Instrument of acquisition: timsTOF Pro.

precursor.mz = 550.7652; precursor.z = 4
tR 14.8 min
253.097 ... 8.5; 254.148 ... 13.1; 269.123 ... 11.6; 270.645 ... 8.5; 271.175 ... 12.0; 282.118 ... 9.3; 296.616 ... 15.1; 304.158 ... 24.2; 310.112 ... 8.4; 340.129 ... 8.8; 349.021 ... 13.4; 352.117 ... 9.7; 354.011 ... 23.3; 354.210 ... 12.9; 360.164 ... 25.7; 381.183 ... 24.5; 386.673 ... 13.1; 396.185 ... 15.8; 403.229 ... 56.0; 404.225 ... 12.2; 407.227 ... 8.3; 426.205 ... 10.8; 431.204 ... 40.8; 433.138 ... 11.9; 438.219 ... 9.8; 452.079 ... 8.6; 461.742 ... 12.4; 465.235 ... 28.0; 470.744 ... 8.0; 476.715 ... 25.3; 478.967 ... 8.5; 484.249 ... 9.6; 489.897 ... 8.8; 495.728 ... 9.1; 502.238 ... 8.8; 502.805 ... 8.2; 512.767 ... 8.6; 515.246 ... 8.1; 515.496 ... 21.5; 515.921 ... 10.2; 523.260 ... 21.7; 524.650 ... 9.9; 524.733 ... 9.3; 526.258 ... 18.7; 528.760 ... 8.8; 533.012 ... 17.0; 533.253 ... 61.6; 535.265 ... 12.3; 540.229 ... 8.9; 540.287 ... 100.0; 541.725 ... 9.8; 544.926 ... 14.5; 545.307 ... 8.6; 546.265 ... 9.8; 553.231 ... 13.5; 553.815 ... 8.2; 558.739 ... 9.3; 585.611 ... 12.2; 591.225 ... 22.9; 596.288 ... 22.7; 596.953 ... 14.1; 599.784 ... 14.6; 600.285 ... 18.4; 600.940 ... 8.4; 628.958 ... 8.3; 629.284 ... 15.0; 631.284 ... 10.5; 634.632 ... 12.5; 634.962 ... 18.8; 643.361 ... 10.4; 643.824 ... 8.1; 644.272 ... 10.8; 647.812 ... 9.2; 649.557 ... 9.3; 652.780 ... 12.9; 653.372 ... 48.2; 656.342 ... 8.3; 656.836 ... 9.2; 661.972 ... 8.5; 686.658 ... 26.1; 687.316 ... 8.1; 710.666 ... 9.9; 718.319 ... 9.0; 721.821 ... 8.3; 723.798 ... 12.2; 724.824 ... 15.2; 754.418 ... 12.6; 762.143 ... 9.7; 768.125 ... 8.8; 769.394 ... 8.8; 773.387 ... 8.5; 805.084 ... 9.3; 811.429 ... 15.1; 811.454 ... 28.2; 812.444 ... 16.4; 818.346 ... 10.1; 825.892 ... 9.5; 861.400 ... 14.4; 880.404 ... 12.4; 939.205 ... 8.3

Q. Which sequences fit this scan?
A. AAGVDHSGGHLEEEGTIHVER (very high)

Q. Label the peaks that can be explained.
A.
m/z 270.645: y_4++
m/z 282.118: internal HSG
m/z 304.158: y_2
m/z 396.185: b_5-H2O
m/z 403.229: y_3
m/z 461.742: y_8-H2O++
m/z 470.744: y_8++
m/z 515.246: y_19++++
m/z 523.260: y_4-NH3
m/z 526.258: y_9-H2O++
m/z 533.253: b_6-H2O
m/z 535.265: y_9++
m/z 540.287: y_4
m/z 546.265: parent-H2O++++
m/z 596.288: y_16+++
m/z 599.784: y_10++
m/z 600.285: y_10++ M+1
m/z 634.632: y_17+++
m/z 634.962: y_17+++ M+1
m/z 647.812: y_11-NH3++
m/z 653.372: y_5
m/z 686.658: y_19+++
m/z 754.418: y_6
m/z 811.454: y_7